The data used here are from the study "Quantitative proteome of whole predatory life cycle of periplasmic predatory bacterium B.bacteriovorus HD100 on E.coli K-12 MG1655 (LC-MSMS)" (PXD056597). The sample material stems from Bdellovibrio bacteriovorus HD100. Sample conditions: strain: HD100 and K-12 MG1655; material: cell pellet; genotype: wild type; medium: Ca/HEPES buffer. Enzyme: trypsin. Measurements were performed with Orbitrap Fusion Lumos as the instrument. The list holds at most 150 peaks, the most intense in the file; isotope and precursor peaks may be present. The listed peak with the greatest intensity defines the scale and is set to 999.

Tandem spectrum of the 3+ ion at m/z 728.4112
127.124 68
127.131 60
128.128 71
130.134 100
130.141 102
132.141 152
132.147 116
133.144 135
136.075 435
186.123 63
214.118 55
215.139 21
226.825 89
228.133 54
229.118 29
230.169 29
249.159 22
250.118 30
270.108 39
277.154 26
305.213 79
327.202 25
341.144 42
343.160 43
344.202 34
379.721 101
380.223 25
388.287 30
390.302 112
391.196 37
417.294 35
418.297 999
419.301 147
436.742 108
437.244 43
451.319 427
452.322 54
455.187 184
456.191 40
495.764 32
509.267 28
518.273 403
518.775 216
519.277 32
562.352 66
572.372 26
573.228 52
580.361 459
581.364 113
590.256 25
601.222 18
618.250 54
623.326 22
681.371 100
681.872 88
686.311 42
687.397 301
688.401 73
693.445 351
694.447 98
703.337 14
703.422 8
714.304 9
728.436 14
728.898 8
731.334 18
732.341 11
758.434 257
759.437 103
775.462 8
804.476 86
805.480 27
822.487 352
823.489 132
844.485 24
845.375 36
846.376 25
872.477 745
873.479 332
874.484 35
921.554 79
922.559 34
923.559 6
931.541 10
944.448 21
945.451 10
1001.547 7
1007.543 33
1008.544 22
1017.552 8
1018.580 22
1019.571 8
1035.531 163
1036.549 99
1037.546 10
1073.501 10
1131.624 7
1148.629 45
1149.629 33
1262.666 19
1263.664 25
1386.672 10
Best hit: (+304.21)-IPGDANYLNVELEK(+304.21) [very strong]
Elemental formula: C86[13C]14H161N19[15N]4O30
Calculated monoisotopic mass: 2182.2131 Da
Precursor mass error: -0.6 ppm
Matched intensity: 80%
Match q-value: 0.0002
Protein: succinate dehydrogenase (sdhA, Q6MRQ0)
Protein positions: 544-557
Taxon: Bdellovibrio bacteriovorus
Order taken from the database: P2-G3
Explained peaks: 127.124 is reporter, 127.131 is reporter, 128.128 is reporter, 130.134 is reporter, 130.141 is reporter, 132.141 is reporter, 132.147 is reporter, 133.144 is reporter, 136.075 is immonium Y, 186.123 is internal NV-CO, 214.118 is internal NV, 228.133 is internal LN, 229.118 is internal VE, 249.159 is internal YL-CO, 270.108 is internal PGD, 277.154 is internal YL, 305.213 is cleaved tag, 327.202 is internal LNV, 341.144 is internal PGDA, 343.160 is internal NVE, 390.302 is a1, 391.196 is internal NYL, 418.297 is b1, 419.301 is b1 isotope, 451.319 is y1, 452.322 is y1 isotope, 455.187 is internal PGDAN, 456.191 is internal PGDAN isotope, 562.352 is y2-H2O, 572.372 is b3, 580.361 is y2, 581.364 is y2 isotope, 618.250 is internal PGDANY, 687.397 is b4, 688.401 is b4 isotope, 693.445 is y3, 694.447 is y3 isotope, 758.434 is b5, 759.437 is b5 isotope, 804.476 is y4-H2O, 805.480 is y4-H2O isotope, 822.487 is y4, 823.489 is y4 isotope, 844.485 is a6, 872.477 is b6, 873.479 is b6 isotope, 874.484 is b6 2nd isotope, 921.554 is y5, 922.559 is y5 isotope, 923.559 is y5 2nd isotope, 1007.543 is a7, 1008.544 is a7 isotope, 1018.580 is y6-NH3, 1035.531 is b7, 1148.629 is b8, 1149.629 is b8 isotope, 1262.666 is b9, 1263.664 is b9 isotope